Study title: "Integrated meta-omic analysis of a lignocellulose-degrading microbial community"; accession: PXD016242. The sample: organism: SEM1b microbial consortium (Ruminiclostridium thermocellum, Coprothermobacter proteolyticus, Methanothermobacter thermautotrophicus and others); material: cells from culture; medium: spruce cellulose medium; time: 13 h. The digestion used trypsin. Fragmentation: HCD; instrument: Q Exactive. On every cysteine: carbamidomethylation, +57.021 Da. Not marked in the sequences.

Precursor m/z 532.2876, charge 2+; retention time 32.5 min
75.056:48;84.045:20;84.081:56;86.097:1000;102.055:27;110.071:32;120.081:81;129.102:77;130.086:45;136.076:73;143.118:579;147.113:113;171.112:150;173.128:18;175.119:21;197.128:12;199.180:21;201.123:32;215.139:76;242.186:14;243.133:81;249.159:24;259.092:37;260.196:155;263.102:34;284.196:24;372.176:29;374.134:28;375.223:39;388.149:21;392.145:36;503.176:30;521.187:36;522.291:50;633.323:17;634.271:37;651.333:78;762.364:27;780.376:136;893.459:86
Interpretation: GIIEEFDIK, 99%
Modified residues: none | Backbone bonds with an ion: 7 of 8 | Protein match: Stage 0 sporulation protein A homolog (Cthe_1805, A3DGE7) | Protein positions: 226-234 | Organism: Acetivibrio thermocellus
Peak assignments: imm L/I at 86.097, a2 at 143.118, y2 at 260.196, b2 at 171.112, y6 at 780.376, y1 at 147.113, y7 at 893.459, int(IE) at 243.133, imm F at 120.081, y5 at 651.333, y1-H2O at 129.102, int(IE-CO) at 215.139, imm K-NH3 at 84.081, y4 at 522.291, y1-NH3 at 130.086, y3 at 375.223, int(EE) at 259.092, int(EFD) at 392.145, int(EEFD) at 521.187, int(FD) at 263.102, int(IEE) at 372.176, int(EFD-H2O) at 374.134, y6-H2O at 762.364, imm E at 102.055, b3 at 284.196, imm E-H2O at 84.045, y5-H2O at 633.323, y2-H2O at 242.186